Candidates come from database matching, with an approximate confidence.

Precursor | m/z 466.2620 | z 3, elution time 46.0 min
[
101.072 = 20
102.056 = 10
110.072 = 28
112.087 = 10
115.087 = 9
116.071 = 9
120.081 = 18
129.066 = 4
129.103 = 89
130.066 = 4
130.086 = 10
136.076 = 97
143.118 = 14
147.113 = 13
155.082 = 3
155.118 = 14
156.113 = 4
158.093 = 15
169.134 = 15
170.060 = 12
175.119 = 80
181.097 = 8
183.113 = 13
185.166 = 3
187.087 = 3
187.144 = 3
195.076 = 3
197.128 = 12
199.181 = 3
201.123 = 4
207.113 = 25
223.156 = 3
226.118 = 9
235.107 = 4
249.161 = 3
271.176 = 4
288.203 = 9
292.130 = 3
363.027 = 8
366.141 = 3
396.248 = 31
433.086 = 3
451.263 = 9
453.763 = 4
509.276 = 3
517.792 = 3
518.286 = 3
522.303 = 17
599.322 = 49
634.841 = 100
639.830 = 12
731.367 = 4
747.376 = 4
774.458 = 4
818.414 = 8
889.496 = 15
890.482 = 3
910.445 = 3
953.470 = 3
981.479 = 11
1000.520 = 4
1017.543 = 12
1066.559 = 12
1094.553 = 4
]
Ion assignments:
634.841  y10^2
136.076  Imm-Y
175.119  y1
599.322  y9^2
396.248  y6^2
207.113  internal AY-28
101.072  Imm-Q
522.303  y4
158.093  y1-17
889.496  y7-17
183.113  b2-17
1017.543  y8-17
112.087  Imm-R-17
451.263  y3
288.203  y2
271.176  y2-17
774.458  y6-17
453.763  y7^2
235.107  internal AY
517.792  y8^2
292.130  internal YQ
509.276  y8-17^2
Peptide candidates:
- KAYQDRLAYLR, firm, 99%
Modifications: none; Chemical formula: C63H101N19O17; Protein: Ras GTPase-activating-like protein IQGAP1 (IQGAP1, P46940); Residues: 793-803; Measured neutral mass: 1395.764 Da

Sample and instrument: The origin of the sample is Homo sapiens. Experimental condition: material: peripheral blood mononuclear cells; treatment: inflammatory stimulation; extract: cytoplasmic protein fraction; method: Q Exactive, shotgun LC-MS/MS. The protease used was trypsin. The method of fragmentation was HCD.